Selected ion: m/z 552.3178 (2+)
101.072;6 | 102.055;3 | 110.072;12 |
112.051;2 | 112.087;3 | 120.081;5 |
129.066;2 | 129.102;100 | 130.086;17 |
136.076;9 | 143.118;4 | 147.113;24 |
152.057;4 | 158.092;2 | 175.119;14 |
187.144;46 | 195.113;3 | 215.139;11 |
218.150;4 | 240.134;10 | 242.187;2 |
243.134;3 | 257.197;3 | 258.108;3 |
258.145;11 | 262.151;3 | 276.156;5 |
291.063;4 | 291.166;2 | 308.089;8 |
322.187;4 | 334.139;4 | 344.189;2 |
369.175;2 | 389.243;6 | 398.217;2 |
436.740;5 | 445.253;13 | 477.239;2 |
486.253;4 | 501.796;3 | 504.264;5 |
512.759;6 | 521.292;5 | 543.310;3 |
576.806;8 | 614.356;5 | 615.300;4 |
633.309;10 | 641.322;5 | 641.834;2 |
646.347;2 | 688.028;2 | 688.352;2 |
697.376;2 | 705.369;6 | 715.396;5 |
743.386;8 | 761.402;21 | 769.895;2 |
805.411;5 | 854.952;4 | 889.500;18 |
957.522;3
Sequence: TLKKEDIQ[Deamidated]K
Estimated confidence: 0.99
Other possibilities: n/a
Modifications: deamidation on Q8 | Calculated monoisotopic mass: 1102.6234 Da | Precursor mass error: -2.1 ppm | Explained intensity: 66% | Bond coverage: 8 of 8 | Protein: X-ray repair cross-complementing protein 5 (XRCC5, P13010) | Organism: Homo sapiens | Measured neutral mass: 1102.621 Da | Residues the ladder does not order: none
Assignments:
m/z 129.102: y1-H2O
m/z 187.144: a2
m/z 147.113: y1
m/z 761.402: y6
m/z 889.500: y7
m/z 130.086: y1-NH3
m/z 445.253: y7^2
m/z 258.145: y2-H2O
m/z 215.139: b2
m/z 633.309: y5
m/z 743.386: y6-H2O
m/z 389.243: y3
m/z 276.156: y2
m/z 436.740: y7-NH3^2
m/z 715.396: b6
m/z 504.264: y4
m/z 486.253: y4-H2O
m/z 615.300: y5-H2O
m/z 102.055: imm E
m/z 501.796: y8^2
m/z 257.197: internal KK
m/z 243.134: internal IQ[Deamidated]
m/z 543.310: precursor-H2O^2
m/z 957.522: b8
m/z 242.187: internal LK

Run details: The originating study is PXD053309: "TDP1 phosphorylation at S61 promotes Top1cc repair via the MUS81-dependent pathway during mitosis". The material is from Homo sapiens. The sample was digested using trypsin. Mass spectrometer: Q Exactive. Fragmentation method: HCD.